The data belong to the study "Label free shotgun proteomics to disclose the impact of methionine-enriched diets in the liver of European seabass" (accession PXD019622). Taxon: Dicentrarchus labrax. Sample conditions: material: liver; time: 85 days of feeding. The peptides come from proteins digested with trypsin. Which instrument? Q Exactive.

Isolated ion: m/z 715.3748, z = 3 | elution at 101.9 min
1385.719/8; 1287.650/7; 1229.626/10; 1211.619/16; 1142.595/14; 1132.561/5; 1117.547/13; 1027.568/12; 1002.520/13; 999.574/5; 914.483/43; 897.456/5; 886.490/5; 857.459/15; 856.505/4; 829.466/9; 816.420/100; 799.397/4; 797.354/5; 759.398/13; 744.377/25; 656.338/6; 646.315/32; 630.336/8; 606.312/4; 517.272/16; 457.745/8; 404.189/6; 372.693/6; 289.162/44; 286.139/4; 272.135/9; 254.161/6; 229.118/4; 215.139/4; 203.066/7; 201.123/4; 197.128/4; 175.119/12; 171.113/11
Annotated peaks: 175.119: y1 +R; 289.162: y2 +N; 404.189: y3 +D; 517.272: y4 +L; 646.315: y5 +E; 759.398: y6 +I; 816.420: y7 +G; 1002.520: y9 +SV; 1117.547: y10 +D; 1287.650: y12 +GL; 254.161: b2 +RP; 630.336: b5 +FTQ; 744.377: b6 +N; 372.693: b6(2+); 857.459: b7 +L; 914.483: b8 +G; 457.745: b8(2+); 1027.568: b9 +L; 1142.595: b10 +D; 1229.626: b11 +S; 1385.719: b13 +VG; 272.135: y2-NH3; 799.397: y7-NH3; 897.456: b8-NH3; 1211.619: b11-H2O; 606.312: b11-H2O(2+); 656.338: b12-NH3(2+); 829.466: a7; 886.490: a8; 999.574: a9; 171.113: LG internal; 201.123: LD-CO internal; 203.066: DS internal; 229.118: LD internal; 286.139: GLD internal
Potential peptides:
#1 RPFTQNLGLDSVGIELDNR (0.99)
Mods: none; Theoretical neutral mass: 2143.1022 Da; Error: +0.2 ppm; Intensity explained: 96%; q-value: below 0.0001; Taxon: Dicentrarchus labrax; Residues the ladder does not order: R1-P2, F3-Q5